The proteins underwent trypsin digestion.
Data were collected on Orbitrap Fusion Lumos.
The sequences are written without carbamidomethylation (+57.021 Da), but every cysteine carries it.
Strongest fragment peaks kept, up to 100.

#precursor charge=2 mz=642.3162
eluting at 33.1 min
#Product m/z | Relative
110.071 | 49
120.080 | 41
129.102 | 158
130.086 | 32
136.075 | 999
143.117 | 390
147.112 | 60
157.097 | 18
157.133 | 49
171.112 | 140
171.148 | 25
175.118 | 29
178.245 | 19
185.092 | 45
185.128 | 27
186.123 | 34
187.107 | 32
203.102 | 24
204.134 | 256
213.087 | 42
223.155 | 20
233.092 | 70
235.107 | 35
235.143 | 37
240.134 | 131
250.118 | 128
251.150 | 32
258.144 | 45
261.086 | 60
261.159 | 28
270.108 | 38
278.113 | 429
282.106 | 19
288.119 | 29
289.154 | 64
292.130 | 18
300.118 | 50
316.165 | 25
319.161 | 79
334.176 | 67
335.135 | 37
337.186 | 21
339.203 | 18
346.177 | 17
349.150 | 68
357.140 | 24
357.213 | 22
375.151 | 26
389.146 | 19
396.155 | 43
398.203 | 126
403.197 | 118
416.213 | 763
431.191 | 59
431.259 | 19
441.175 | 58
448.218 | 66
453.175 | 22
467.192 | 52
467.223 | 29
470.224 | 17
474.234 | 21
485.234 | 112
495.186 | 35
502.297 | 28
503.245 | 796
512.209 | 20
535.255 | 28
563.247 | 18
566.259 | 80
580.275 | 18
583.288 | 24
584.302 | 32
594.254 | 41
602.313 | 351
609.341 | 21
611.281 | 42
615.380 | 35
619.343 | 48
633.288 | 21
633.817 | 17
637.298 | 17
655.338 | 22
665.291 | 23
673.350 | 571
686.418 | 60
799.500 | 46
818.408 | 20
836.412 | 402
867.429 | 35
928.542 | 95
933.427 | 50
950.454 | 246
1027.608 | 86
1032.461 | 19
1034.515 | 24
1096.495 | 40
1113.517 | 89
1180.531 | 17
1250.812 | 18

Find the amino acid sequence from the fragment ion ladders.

From precursor m/z 642.3162 and charge 2+, the neutral mass comes to 1282.618 Da.

y ions, from the C-terminus, starting at water plus a proton (19.018):
y1 147.112: +128.094 = K
y2 204.134: +57.022 = G
y3 319.161: +115.027 = D
y4 416.213: +97.052 = P
y5 503.245: +87.032 = S
y6 602.313: +99.068 = V
y7 673.350: +71.037 = A
y8 836.412: +163.062 = Y
y9 950.454: +114.042 = N
y10 1113.517: +163.063 = Y
MH+ - last y ion: 170.11 = perhaps A + V, or G + L/I (order unknown)

b-ion ladder, read starting at the N-terminus, from a single proton (1.007):
b2 171.112: +170.105 = perhaps A + V, or G + L/I (order unknown)
b3 334.176: +163.064 = Y
b4 448.218: +114.042 = N
b5 611.281: +163.063 = Y

Partial sequence: [170.105 Da]YNYAVSPDGK.

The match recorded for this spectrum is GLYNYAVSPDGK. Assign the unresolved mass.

- GL: calculated 170.106, observed 170.105
The whole peptide comes to 1282.619 Da, against 1282.618 measured.

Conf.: 99%
Labelled peaks: y1 at 147.112, y2 at 204.134, y3 at 319.161, y4 at 416.213, y5 at 503.245, y6 at 602.313, y7 at 673.350, y8 at 836.412, y9 at 950.454, y10 at 1113.517, b2 at 171.112, b3 at 334.176, b4 at 448.218, b5 at 611.281, y1-H2O at 129.102, y1-NH3 at 130.086, y2-H2O at 186.123, y2-NH3 at 187.107, y4-H2O at 398.203, y5-H2O at 485.234, y6-H2O at 584.302, y7-H2O at 655.338, y8-H2O at 818.408, y9-NH3 at 933.427, y9-NH3 2+ at 467.223, y10-NH3 at 1096.495, b3-H2O at 316.165, b4-NH3 at 431.191, b5-NH3 at 594.254, b6-NH3 at 665.291, a2 at 143.117, a5 at 583.288, int. SP-CO at 157.097, int. SP at 185.092, int. PD at 213.087, int. YA at 235.107, int. YN-CO at 250.118, int. PDG at 270.108, int. YN at 278.113, int. SPD-H2O at 282.106, int. SPD at 300.118, int. NYA at 349.150, int. SPDG at 357.140, int. YNY at 441.175, int. YNYA at 512.209, Imm-Y at 136.075
Likely also present: EKVELALANGLK/2 at m/z 642.88, with b2 at 258.144, b3 at 357.213, y4 at 431.259, y5 at 502.297, y6 at 615.380, y7 at 686.418, y8 at 799.500, y9 at 928.542, y10 at 1027.608